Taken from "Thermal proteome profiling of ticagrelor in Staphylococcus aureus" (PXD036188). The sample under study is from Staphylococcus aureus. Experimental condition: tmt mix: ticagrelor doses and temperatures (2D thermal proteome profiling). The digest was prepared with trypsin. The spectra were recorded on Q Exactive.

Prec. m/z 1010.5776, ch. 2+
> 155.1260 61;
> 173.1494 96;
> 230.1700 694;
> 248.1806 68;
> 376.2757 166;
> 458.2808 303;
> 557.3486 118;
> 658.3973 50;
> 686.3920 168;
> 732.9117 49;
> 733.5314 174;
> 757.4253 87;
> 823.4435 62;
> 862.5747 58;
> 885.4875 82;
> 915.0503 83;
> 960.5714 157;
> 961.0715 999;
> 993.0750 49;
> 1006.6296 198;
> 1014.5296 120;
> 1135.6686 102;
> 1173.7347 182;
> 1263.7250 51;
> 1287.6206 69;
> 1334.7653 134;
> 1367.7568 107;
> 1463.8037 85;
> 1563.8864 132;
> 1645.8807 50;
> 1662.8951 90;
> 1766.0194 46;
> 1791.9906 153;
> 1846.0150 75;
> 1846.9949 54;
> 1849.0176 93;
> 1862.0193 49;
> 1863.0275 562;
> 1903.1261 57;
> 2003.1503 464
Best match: [+229.1629]-K[+100.0160]VEAQEGSEK[+229.1629]K[+229.1629]
Posterior probability: 0.90
Modifications: a TMT 6/10/11-plex tag on the N-terminus, succinylation on K1, a TMT 6/10/11-plex tag on K10 and a TMT 6/10/11-plex tag on K11
Elemental formula: C79[13C]12H153N18[15N]3O29
Theoretical neutral mass: 2019.1457 Da
Precursor mass error: -2.5 ppm
Bond coverage: 9 of 10
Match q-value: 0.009
Protein match: Small ribosomal subunit protein uS19 (rpsS, P66493)
Location: 18-28
Organism: Staphylococcus aureus
Precursor neutral mass: 2019.141 Da
Order not shown by the fragments: G7-S8
What each peak is:
| m/z | ion |
|---|---|
| 230.17 | tag ion |
| 376.28 | y1 |
| 458.28 | b1 |
| 557.35 | b2 |
| 658.40 | a3 |
| 686.39 | b3 |
| 733.53 | y2 |
| 757.43 | b4 |
| 862.57 | y3 |
| 885.49 | b5 |
| 1006.63 | y5 |
| 1014.53 | b6 |
| 1135.67 | y6 |
| 1263.73 | y7 |
| 1287.62 | b9 |
| 1334.77 | y8 |
| 1463.80 | y9 |